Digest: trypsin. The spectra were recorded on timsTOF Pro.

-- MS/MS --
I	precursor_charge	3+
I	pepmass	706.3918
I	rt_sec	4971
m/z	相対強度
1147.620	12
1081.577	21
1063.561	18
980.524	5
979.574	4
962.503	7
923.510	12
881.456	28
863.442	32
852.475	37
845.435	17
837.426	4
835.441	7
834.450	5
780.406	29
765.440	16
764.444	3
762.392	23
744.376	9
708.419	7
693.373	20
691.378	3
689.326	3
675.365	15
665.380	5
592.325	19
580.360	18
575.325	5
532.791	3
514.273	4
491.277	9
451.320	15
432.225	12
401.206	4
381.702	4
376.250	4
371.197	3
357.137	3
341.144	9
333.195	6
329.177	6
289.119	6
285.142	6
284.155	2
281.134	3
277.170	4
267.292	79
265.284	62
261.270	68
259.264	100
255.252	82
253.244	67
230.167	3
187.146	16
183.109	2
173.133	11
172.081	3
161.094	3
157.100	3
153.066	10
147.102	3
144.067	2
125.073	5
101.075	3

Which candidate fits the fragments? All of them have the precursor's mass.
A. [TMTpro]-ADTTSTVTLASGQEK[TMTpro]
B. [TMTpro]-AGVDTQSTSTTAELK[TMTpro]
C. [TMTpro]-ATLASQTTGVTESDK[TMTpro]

A ([TMTpro]-ADTTSTVTLASGQEK[TMTpro]).

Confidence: 0.99
Fragment ions: {"852.48": "y5", "863.44": "b6-H2O", "780.41": "b5", "881.46": "b6", "762.39": "b5-H2O", "1081.58": "b8", "693.37": "b4", "592.33": "b3", "1063.56": "b8-H2O", "580.36": "y2", "765.44": "y4", "451.32": "y1", "675.37": "b4-H2O", "923.51": "y6", "491.28": "b2", "708.42": "y3", "962.50": "b7-H2O", "835.44": "y5-NH3", "980.52": "b7", "665.38": "a4", "376.25": "b1"}